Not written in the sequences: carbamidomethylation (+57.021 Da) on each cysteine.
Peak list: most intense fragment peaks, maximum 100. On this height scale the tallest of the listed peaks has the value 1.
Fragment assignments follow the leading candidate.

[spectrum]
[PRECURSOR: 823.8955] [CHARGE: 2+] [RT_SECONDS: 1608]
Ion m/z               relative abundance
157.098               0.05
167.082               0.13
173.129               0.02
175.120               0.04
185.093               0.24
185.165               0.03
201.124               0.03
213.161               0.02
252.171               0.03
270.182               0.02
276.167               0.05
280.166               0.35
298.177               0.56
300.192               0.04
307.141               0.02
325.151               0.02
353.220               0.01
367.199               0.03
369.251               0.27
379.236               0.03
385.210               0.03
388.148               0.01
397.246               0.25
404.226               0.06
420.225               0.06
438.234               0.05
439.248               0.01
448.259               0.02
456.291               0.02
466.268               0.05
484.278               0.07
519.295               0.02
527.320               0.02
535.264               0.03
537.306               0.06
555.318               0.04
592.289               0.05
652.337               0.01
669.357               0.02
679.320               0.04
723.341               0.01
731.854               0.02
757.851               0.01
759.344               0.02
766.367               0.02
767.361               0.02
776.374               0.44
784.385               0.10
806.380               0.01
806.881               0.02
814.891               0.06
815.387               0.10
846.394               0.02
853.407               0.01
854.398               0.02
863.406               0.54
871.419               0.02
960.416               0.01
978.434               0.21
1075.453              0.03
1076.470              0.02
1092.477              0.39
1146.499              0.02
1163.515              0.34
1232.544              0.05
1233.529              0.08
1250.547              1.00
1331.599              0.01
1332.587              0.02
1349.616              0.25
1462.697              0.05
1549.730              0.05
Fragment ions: y1 = 175.120, y2 = 276.167, y3 = 404.226, y4 = 535.264, y5 = 592.289, y6 = 679.320, y7 = 776.374, y8 = 863.406, y9 = 978.434, y10 = 1092.477, y11 = 1163.515, y12 = 1250.547, y13 = 1349.616, y14 = 1462.697, y14^2 = 731.854, y15 = 1549.730, b2 = 185.093, b3 = 298.177, b4 = 397.246, b5 = 484.278, b6 = 555.318, b7 = 669.357, b8 = 784.385, b9 = 871.419, y7-NH3 = 759.344, y9-H2O = 960.416, y10-NH3 = 1075.453, y12-H2O = 1232.544, y12-NH3 = 1233.529, y13-H2O = 1331.599, y13-NH3 = 1332.587, y14-NH3^2 = 723.341, b2-H2O = 167.082, b3-H2O = 280.166, b4-H2O = 379.236, b5-H2O = 466.268, b6-H2O = 537.306, b7-NH3 = 652.337, b8-NH3 = 767.361, b9-H2O = 853.407, b9-NH3 = 854.398, a2 = 157.098, a3 = 270.182, a4 = 369.251, a6 = 527.320, precursor-H2O^2 = 814.891, precursor-NH3^2 = 815.387, int(SL-CO) = 173.129, int(LV-CO) = 185.165, int(SL) = 201.124, int(LV) = 213.161, int(SLV) = 300.192, int(SAND) = 388.148
Call: PSLVSANDSPSGMQTR
Confidence: 99%
Molecular formula: C66H111N21O26S
Theoretical neutral mass: 1645.7730 Da
Intensity explained: 94%
Cleavages seen: 15 of 15
Protein: Telomere-associated protein RIF1 (RIF1, Q5UIP0)
Location: 2153-2168
Precursor neutral mass: 1645.776 Da
Order not shown by the fragments: none

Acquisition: The analysed material came from Homo sapiens. MS/MS fragmentation: HCD.